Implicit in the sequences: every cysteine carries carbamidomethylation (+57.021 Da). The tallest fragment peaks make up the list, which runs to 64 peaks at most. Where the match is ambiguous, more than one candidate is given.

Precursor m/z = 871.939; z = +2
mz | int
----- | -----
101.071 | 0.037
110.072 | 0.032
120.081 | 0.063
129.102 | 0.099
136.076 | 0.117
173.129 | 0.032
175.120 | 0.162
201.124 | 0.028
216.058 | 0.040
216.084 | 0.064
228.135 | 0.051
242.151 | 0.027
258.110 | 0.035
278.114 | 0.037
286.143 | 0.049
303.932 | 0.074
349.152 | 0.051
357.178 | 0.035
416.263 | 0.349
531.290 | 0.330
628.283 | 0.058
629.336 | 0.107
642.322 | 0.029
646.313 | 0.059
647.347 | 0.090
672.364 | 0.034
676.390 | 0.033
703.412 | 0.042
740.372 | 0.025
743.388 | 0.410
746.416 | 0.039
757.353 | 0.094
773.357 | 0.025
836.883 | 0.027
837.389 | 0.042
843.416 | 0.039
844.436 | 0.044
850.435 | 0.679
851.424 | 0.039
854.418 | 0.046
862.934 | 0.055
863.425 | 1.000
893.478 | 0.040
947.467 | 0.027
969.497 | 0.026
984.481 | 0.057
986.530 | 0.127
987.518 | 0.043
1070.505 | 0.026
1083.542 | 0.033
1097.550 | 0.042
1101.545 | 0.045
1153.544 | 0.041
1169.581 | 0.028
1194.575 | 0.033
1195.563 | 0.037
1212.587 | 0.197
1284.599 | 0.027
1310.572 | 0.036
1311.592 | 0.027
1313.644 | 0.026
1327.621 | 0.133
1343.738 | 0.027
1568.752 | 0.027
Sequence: [Carbamyl]-VDVERDNLIDDLQR
Estimated probability: 0.80
Also possible: nothing close
Neutral mass: 1741.863 Da
Ions assigned:
ion	m/z
imm Q	101.07
y1	175.12
int NL	228.14
int LQ	242.15
b2	258.11
b3	357.18
y3	416.26
y4	531.29
y10++	629.34
b5	642.32
y5	646.31
y12++	743.39
b6	757.35
p-H2O++	862.93
p-NH3++	863.43
y8-NH3	969.50
b8	984.48
y8	986.53
y9-H2O	1083.54
b9	1097.55
y9	1101.55
b10-H2O	1194.58
b10-NH3	1195.56
b10	1212.59
b11-NH3	1310.57
b11	1327.62
b13	1568.75

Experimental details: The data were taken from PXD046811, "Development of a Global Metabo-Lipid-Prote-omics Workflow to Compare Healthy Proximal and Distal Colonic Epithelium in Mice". The sample was obtained from Mus musculus. Recorded for this sample: genotype: wild type; health: healthy. Peptides were produced with trypsin as the protease. Peptides were fragmented with HCD and the spectra were recorded on Q Exactive HF-X.